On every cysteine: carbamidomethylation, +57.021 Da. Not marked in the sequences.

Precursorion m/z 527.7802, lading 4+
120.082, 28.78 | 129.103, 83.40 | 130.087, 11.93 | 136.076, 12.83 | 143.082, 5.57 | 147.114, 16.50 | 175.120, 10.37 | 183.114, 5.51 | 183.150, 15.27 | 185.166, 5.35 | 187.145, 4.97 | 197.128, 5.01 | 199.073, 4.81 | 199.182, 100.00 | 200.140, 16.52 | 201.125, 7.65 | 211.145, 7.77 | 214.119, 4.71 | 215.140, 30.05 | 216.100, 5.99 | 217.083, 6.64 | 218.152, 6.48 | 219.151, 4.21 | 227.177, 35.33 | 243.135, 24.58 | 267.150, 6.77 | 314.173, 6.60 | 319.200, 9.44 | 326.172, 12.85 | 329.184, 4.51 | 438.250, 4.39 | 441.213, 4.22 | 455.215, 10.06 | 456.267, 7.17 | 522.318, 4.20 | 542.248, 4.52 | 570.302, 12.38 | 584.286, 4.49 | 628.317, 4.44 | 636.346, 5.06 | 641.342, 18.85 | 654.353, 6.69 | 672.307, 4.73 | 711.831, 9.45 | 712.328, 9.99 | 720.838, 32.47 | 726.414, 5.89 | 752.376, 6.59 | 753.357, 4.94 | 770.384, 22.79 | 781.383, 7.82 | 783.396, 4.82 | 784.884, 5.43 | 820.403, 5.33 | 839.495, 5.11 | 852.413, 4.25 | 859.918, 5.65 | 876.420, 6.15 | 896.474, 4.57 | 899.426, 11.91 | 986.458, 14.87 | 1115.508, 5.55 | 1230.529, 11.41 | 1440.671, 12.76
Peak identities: 147.114 = y1; 218.152 = y2; 319.200 = y3; 570.302 = y5; 641.342 = y6; 770.384 = y7; 899.426 = y8; 986.458 = y9; 1115.508 = y10; 1230.529 = y11; 672.307 = y12²⁺; 1440.671 = y13; 720.838 = y13²⁺; 784.884 = y14²⁺; 820.403 = y15²⁺; 227.177 = b2; 129.103 = y1-H2O; 130.087 = y1-NH3; 200.140 = y2-H2O; 201.125 = y2-NH3; 438.250 = y4-H2O; 752.376 = y7-H2O; 753.357 = y7-NH3; 441.213 = y8-H2O²⁺; 711.831 = y13-H2O²⁺; 712.328 = y13-NH3²⁺; 876.420 = y16-NH3²⁺; 199.182 = a2; 183.150 = internal PL-CO; 199.073 = internal ES-H2O; 211.145 = internal PL; 215.140 = internal LE-CO; 217.083 = internal ES; 243.135 = internal LE; 314.173 = internal LEA; 326.172 = internal PLD; 329.184 = internal EAK; 455.215 = internal PLDE; 542.248 = internal PLDES
ID: LLLEAKPLDESEEANHTAK
Probability: 99%
Other contenders: none found
Theoretical neutral mass: 2107.0797 Da
Error: +5.7 ppm
Matched intensity: 78%
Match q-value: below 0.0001
Neutral mass: 2107.092 Da
Residues whose order the peaks leave open: L3-E4, N15-H16

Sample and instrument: Taxonomy: Arabidopsis thaliana. Conditions of this sample: strain: Col-0; genotype: wild type; material: seedlings (cotyledons); treatment: none (no lincomycin); time: 6 days after sowing; extract: soluble protein fraction. The digesting enzyme was trypsin. Acquisition instrument: Q Exactive.